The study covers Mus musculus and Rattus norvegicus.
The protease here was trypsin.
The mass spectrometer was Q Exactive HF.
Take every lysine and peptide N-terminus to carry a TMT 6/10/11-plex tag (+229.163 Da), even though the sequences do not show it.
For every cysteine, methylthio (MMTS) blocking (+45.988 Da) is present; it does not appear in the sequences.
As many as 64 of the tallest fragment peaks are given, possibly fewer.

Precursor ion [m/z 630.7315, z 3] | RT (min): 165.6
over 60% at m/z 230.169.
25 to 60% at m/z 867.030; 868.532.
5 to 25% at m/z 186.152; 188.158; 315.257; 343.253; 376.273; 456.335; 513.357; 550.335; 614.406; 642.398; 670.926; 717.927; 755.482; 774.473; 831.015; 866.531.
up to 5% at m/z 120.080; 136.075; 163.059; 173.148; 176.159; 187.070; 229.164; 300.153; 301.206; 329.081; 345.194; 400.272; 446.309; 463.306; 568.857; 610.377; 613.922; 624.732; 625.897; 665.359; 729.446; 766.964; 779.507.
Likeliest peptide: LLGELLKDSSK 99%
Mods: only the fixed ones
Elemental formula: C77[13C]12H155N16[15N]3O24
Share of listed intensity explained: 60%
Source protein: Transaldolase (Taldo1, Q9EQS0)
Location: 259-269
Taxon: Rattus norvegicus
Neutral mass: 1889.173 Da
Annotated peaks: 230.169 (cleaved tag), 300.153 (internal-LGE), 315.257 (a(1)), 343.253 (b(1)), 376.273 (y(1)), 456.335 (b(2)), 463.306 (y(2)), 513.357 (b(3)), 550.335 (y(3)), 614.406 (a(4)), 624.732 (parent-H2O+++), 642.398 (b(4)), 665.359 (y(4)), 670.926 (b(8)++), 717.927 (y(9)++), 755.482 (b(5)), 774.473 (y(10)++)